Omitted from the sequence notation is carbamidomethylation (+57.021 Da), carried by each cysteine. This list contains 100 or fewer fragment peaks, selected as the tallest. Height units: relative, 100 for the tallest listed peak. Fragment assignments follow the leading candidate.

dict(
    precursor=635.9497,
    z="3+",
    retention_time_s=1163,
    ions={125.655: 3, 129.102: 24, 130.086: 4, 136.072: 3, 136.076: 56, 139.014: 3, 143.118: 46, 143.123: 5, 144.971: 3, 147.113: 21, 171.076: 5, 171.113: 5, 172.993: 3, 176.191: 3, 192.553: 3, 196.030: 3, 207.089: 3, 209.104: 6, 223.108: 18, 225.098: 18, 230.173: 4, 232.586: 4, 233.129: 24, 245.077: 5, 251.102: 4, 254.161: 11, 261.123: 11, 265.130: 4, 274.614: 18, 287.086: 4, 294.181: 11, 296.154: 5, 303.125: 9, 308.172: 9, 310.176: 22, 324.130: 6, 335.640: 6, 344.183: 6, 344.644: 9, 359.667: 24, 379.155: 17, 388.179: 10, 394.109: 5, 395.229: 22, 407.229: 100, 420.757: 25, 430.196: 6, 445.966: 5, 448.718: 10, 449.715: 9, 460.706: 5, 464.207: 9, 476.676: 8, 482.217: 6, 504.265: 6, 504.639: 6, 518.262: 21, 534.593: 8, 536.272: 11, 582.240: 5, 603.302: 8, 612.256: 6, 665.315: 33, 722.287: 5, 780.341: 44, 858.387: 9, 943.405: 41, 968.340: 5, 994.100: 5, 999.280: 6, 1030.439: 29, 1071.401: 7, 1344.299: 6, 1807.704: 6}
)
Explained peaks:
mz,ion
147.11,y1
310.18,y2
407.23,y3
536.27,y4
665.32,y5
780.34,y6
943.41,y7
1030.44,y8
171.11,b2
308.17,b3
603.30,b6
359.67,b7²⁺
388.18,b8²⁺
482.22,b10²⁺
129.10,y1-H2O
130.09,y1-NH3
518.26,y4-H2O
858.39,b9-H2O
612.26,b12-H2O²⁺
143.12,a2
207.09,int(HS-H2O)
209.10,int(HA)
223.11,int(SY-CO)
225.10,int(HS)
233.13,int(PY-CO)
245.08,int(DE)
251.10,int(SY)
261.12,int(PY)
324.13,int(HAD)
136.08,imm(Y)
Assignment: AVHSHADGTSYDEEPYK [99%]
Modified residues: none
Error: +5.0 ppm
Matched intensity: 67%
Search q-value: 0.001
From protein: Dolichyl-diphosphooligosaccharide--protein glycosyltransferase subunit WBP1 (WBP1, P33767)
Position in protein: 269-285
Species: Saccharomyces cerevisiae
Measured neutral mass: 1904.827 Da
Residues the ladder does not order: A1-V2, S4-A6

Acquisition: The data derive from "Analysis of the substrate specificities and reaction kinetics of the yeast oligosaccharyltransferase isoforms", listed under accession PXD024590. Sample species: Saccharomyces cerevisiae. Experimental condition: strain: BY4742 derivative; material: purified oligosaccharyltransferase complex; genotype: OST3 complex only (ost6 deletion, OST3 overexpression, OST4-1D4 tag); extract: tryptic peptides, EndoH deglycosylated. Proteins were subjected to digestion with trypsin. MS/MS on Q Exactive, fragmentation by HCD.